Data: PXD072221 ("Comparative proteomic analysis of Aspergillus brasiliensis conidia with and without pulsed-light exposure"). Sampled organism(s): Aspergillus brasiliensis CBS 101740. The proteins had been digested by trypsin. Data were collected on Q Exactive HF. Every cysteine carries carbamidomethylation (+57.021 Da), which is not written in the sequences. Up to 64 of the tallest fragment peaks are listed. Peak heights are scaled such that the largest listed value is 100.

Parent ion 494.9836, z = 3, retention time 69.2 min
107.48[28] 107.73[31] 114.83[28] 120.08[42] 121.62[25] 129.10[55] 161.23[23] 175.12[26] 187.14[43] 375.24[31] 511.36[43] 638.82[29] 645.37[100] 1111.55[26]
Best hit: KLVGLLTLGNVLSR
Match probability: 90%
Chemical formula: C67H123N19O18
Monoisotopic mass: 1481.9293 Da
Precursor error: -0.3 ppm
Backbone bonds with an ion: 4 of 13
Protein match: Cystathionine beta-synthase (ASPBRDRAFT_135619, A0A1L9U784)
Protein positions: 404-417
Taxon: Aspergillus brasiliensis
Observed mass: 1481.929 Da
Order not shown by the fragments: K1-L5, L6-L8, G9-V11, L12-S13
Annotated peaks: y1 at 175.12, y3 at 375.24, y6 at 645.37, b5 at 511.36